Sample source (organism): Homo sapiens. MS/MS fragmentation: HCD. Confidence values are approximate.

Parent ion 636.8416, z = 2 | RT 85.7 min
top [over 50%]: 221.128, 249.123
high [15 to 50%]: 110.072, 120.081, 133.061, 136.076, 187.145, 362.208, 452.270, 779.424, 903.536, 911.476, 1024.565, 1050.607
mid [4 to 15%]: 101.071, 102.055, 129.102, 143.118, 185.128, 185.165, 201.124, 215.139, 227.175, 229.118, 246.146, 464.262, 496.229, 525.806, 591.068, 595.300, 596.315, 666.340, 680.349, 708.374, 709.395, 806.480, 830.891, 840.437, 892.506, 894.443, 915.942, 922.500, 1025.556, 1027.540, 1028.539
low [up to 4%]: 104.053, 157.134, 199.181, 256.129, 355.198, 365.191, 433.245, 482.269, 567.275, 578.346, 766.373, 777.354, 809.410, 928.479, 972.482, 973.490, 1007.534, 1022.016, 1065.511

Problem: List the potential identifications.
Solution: TFLAMLNHVLN
Reliability: firm
Also possible: none found

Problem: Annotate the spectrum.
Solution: y1 at 133.06 | y2 at 246.15 | y4 at 482.27 | y5 at 596.32 | y6 at 709.40 | y6^2 at 355.20 | y7 at 840.44 | y8 at 911.48 | y9 at 1024.57 | b2 at 249.12 | b3 at 362.21 | b4 at 433.25 | b8 at 928.48 | b9 at 1027.54 | y2-NH3 at 229.12 | y4-H2O at 464.26 | y8-NH3 at 894.44 | y9-NH3 at 1007.53 | a2 at 221.13 | LA-CO internal at 157.13 | LA internal at 185.13 | LNH internal at 365.19 | imm. M at 104.05 | imm. H at 110.07 | imm. F at 120.08 | b9 13C at 1028.54

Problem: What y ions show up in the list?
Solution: y1, y2, y4, y5, y6, y7, y8 and y9.

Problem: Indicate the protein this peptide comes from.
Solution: Phosphatidylinositol-3-phosphatase SAC1 (SACM1L, Q9NTJ5), residues 117 to 127.